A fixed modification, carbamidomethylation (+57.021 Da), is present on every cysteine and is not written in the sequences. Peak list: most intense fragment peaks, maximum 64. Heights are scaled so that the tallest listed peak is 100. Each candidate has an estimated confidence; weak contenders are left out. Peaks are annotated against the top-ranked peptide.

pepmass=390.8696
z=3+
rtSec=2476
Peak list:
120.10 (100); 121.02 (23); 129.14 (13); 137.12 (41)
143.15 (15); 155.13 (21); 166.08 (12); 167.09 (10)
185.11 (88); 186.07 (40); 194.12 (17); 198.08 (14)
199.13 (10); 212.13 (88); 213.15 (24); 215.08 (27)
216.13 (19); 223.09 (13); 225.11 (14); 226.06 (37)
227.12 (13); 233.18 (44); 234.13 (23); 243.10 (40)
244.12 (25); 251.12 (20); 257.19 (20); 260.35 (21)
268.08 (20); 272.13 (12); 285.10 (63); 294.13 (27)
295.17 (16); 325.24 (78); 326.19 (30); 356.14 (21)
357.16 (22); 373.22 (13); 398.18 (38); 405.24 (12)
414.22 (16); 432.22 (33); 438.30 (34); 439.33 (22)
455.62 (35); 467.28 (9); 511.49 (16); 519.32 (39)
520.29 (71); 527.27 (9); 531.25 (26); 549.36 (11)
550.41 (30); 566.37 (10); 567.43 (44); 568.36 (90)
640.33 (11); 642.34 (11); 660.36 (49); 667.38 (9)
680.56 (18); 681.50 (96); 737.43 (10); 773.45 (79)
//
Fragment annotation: 185.11 -> y1 +R(+10.01), 272.13 -> y2 +S, 432.22 -> y3 +C, 531.25 -> y4 +V, 660.36 -> y5 +E, 773.45 -> y6 +L, 455.62 -> y7^2+ +H, 398.18 -> b3 +IFH, 640.33 -> b5 +LE, 414.22 -> y3-H2O, 233.18 -> a2, 120.10 -> immonium F
Proposed peptides: {"IFHLEVCSR(+10.01)": "99%"}
Modified residues: a heavy SILAC label on R9
Chemical formula: C45[13C]6H81N11[15N]4O14S
Error: -1.8 ppm
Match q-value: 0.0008
Observed mass: 1169.587 Da

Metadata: The sample analysed here came from Homo sapiens. Sample conditions: strain: HEK293 Flp-In T-REx; material: whole cell lysate; medium: SILAC DMEM high glucose with 10% dialyzed FBS; time: 72 h after siRNA transfection; silac mix: TRABD siRNA versus non-targeting siRNA. Proteins were subjected to digestion with trypsin. MS2 spectra: HCD, acquired on Orbitrap Ascend. Fragment tolerance: 0.5 m/z.